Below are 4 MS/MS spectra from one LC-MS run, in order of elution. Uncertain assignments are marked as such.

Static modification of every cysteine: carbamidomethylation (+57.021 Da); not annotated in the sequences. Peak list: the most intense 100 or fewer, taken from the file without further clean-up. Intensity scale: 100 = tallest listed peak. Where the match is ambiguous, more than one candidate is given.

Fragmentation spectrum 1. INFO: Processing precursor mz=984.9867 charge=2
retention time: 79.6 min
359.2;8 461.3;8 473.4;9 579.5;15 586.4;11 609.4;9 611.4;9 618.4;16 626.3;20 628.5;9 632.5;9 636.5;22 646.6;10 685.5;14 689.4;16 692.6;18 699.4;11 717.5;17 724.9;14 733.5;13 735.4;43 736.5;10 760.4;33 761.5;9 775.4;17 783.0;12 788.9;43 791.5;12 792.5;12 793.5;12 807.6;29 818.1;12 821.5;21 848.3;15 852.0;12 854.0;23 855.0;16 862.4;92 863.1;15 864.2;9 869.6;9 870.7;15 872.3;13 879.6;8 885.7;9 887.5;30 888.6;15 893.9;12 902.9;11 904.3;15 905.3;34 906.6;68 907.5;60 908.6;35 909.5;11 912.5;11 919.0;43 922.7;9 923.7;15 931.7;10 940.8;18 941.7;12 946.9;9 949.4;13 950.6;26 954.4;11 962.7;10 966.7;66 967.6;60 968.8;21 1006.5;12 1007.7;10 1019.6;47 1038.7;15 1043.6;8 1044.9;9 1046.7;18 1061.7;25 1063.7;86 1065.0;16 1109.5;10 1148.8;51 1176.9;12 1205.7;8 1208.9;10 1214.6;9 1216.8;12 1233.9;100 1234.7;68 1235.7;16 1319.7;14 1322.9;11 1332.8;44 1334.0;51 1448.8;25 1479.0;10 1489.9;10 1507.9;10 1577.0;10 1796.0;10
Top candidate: GSGDYGVVGLGVFNGQTANR as its M+1 isotope
P(correct): 0.99
Not ruled out: none in contention
From protein: Phosphate-selective porin O and P (MXAN_0562, Q1DEU2)
Stretches of unproven order: G1-S2, G3-V7, G15-Q16, T17-R20
Peak assignments: 1233.9 -> y12, 1063.7 -> y10, 1332.8 -> y13, 735.4 -> b8, 760.4 -> y7, 887.5 -> b10-H2O, 1061.7 -> b12, 636.5 -> b7, 717.5 -> b8-H2O, 618.4 -> b7-H2O, 888.6 -> b10-H2O+i, 1006.5 -> y9, 1216.8 -> y12-NH3, 1176.9 -> y11, 912.5 -> y18^2, 1322.9 -> b14, 736.5 -> b8+i, 1208.9 -> b13, 1489.9 -> b16-H2O, 646.6 -> y6, 962.7 -> b11, 1507.9 -> b16, 761.5 -> y7+i, 1043.6 -> b12-H2O, 461.3 -> y4

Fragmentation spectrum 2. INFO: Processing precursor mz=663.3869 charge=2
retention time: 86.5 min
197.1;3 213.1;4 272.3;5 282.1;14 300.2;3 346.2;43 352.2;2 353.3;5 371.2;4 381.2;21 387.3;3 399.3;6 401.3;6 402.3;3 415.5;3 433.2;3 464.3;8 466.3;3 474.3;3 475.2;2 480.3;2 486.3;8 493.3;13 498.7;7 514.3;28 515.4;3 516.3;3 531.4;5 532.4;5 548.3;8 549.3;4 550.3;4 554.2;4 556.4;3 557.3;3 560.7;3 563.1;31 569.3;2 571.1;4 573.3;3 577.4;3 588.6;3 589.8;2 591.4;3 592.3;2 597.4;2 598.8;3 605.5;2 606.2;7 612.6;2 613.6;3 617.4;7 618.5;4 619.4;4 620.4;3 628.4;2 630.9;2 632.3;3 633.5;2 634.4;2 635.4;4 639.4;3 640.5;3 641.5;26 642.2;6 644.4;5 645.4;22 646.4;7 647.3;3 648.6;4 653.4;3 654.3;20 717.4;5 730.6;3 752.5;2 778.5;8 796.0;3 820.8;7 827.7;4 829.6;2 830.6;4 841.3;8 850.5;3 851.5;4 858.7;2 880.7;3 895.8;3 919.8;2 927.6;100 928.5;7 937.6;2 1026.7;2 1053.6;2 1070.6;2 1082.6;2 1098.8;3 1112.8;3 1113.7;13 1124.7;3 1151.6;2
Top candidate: VLSVPIWEGGLR
P(correct): 0.99
Not ruled out: none in contention
From protein: Efflux transporter, HAE1 family, outer membrane efflux protein (MXAN_5030, Q1D2D8)
Stretches of unproven order: V1-L2, E8-L11
Peak assignments: 927.6 -> y8, 381.2 -> b4-H2O, 654.3 -> precursor-H2O^2, 282.1 -> b3-H2O, 1113.7 -> y10, 548.3 -> y10-H2O^2, 928.5 -> y8+i, 399.3 -> b4, 531.4 -> y5, 717.4 -> y6, 272.3 -> a3, 830.6 -> y7, 213.1 -> b2, 300.2 -> b3, 591.4 -> b6-H2O, 1151.6 -> b11

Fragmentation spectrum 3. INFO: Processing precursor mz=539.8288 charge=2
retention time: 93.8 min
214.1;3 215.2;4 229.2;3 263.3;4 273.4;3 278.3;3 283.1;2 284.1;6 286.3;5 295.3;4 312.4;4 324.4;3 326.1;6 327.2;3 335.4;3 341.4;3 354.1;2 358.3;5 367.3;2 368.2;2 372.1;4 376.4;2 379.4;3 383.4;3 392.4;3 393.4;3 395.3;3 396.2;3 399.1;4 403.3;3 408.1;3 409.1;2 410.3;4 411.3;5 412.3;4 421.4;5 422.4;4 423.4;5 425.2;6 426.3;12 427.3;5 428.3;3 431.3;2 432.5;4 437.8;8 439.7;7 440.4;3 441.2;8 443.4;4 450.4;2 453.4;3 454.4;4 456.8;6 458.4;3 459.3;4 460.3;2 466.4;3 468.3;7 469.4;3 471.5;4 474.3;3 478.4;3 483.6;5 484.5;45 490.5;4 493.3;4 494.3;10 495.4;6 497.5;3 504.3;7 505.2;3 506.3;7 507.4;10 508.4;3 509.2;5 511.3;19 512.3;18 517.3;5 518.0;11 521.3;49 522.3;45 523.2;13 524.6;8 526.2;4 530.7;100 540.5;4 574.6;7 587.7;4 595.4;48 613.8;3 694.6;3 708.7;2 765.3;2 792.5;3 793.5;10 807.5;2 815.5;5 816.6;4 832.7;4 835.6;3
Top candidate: LAPLAEVVGPL
P(correct): 0.90
Not ruled out: none in contention
Stretches of unproven order: L1-L4, A5-E6, P10-L11
Peak assignments: 530.7 -> precursor-H2O^2, 595.4 -> b6, 484.5 -> y5, 793.5 -> b8, 286.3 -> y3, 229.2 -> y2, 395.3 -> b4

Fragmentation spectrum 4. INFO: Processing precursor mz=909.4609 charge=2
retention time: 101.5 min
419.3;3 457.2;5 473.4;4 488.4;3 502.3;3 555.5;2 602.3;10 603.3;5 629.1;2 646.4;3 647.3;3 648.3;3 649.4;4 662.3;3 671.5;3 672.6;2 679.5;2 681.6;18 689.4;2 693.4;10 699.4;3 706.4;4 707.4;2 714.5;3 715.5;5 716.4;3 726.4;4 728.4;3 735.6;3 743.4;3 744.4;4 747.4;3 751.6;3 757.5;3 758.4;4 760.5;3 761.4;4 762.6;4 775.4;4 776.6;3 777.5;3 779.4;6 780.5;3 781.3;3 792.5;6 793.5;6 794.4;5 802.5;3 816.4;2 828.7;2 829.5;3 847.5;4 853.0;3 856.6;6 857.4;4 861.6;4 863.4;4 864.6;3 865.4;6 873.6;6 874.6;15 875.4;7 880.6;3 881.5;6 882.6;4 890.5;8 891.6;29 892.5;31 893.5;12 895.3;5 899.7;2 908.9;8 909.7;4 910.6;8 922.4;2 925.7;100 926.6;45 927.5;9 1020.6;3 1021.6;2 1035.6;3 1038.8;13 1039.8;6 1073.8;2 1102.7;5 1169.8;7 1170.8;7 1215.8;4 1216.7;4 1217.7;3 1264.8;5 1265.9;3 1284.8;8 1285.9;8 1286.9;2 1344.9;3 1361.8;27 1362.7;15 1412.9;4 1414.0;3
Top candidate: VSSMQDMIPLLEQ[Deamidated]VAR
P(correct): 0.80
Not ruled out: VSSMQDMIPLLEQVAR as its M+1 isotope - 0.05
From protein: Chaperonin GroEL 1 (groEL1, Q1D3Y5)
Peak assignments (best match): 926.6 -> y8, 892.5 -> b8, 874.6 -> b8-H2O, 893.5 -> b8+i, 927.5 -> y8+i, 1170.8 -> y10, 779.4 -> b7, 761.4 -> b7-H2O, 1215.8 -> b11, 648.3 -> b6, 829.5 -> y7, 780.5 -> b7+i, 716.4 -> y6, 699.4 -> y6-NH3

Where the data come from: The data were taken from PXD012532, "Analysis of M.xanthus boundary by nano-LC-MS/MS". The origin of the sample is Myxococcus xanthus DK 1622. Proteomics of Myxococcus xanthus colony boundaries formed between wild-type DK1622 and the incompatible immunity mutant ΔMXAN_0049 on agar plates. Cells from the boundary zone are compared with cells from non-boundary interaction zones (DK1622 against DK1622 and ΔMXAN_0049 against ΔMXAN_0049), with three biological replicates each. The sample: strain: DK1622; material: colony cells from interaction zone; medium: CTT agar (1.5%); pairing: wild type with wild type (non-boundary); genotype: wild type. The proteins underwent trypsin digestion. Measured on LTQ Orbitrap Velos (CID). MS2 resolution: low (0.5 m/z tolerance).